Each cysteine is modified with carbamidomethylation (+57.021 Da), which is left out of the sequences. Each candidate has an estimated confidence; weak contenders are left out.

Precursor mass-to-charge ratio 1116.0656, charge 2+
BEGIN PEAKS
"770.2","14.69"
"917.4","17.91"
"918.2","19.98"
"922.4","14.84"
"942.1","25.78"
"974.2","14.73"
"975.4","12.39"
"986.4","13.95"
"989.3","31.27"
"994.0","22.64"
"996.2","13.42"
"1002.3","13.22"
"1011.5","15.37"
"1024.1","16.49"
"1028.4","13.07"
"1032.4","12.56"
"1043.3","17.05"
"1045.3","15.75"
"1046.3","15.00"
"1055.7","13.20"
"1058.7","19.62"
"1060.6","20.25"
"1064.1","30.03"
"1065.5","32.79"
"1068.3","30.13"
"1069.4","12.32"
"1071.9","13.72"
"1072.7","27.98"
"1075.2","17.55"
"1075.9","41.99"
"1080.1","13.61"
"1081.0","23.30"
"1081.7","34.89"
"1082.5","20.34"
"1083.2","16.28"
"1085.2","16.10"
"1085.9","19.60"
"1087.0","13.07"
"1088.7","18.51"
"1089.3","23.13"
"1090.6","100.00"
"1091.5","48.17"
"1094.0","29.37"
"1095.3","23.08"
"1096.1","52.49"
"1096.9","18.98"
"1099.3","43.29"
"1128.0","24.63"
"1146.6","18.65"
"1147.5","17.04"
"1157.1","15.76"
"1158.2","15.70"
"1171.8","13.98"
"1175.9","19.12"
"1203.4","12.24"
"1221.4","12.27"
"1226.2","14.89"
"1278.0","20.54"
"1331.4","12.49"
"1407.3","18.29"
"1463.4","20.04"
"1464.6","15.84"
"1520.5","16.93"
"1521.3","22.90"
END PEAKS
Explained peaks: -
Candidate peptides: no reliable match
Precursor neutral mass: 2230.117 Da

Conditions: The sample: material: liver. The enzyme used for digestion was trypsin. Fragmentation mode: CID. Fragments were measured at unit resolution, so match them within 0.5 m/z.